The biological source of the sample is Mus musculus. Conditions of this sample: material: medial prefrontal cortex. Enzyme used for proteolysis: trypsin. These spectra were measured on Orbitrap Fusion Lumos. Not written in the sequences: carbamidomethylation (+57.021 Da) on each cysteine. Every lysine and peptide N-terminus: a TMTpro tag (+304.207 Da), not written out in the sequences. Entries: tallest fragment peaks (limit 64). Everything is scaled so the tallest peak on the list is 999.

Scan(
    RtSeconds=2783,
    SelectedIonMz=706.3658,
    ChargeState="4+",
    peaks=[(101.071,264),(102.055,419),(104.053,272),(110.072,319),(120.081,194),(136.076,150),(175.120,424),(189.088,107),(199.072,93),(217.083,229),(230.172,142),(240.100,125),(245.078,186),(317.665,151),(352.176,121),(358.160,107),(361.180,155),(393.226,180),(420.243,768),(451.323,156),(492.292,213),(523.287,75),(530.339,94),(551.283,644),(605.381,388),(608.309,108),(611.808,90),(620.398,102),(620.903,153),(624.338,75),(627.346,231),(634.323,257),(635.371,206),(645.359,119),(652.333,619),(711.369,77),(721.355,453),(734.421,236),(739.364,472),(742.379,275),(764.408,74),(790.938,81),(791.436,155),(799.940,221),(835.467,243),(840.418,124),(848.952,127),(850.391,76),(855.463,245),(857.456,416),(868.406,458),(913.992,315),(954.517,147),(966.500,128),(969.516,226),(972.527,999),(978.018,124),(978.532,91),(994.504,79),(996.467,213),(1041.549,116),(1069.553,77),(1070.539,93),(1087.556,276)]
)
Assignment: DMTSEQLDEILRDHTEIVFAR (99%)
Monoisotopic mass: 2821.4241 Da
Bond coverage: 16 of 20
Species: Mus musculus
Order not fixed by the main ion series: E9-R12, F19-A20
Peak labels:
972.527	y8
420.243	b1
551.283	b2
652.333	b3
739.364	b4
868.406	b5
721.355	b4-H2O
175.120	y1
102.055	immonium E
857.456	y14(2+)
605.381	y5
110.072	immonium H
913.992	y15(2+)
1087.556	y9
104.053	immonium M
101.071	immonium Q
634.323	b3-H2O
835.467	y7
734.421	y6
217.083	internal-SE
969.516	y16-NH3(2+)
799.940	y13(2+)
492.292	y4
996.467	b6
120.081	immonium F
245.078	internal-DE
393.226	y3
954.517	y8-H2O
978.018	y16(2+)
358.160	internal-LDE
189.088	internal-TS
199.072	internal-SE-H2O
1070.539	y9-NH3
790.938	y13-H2O(2+)
994.504	b14(2+)
711.369	a4
1069.553	y9-H2O
850.391	b5-H2O
624.338	a3
523.287	a2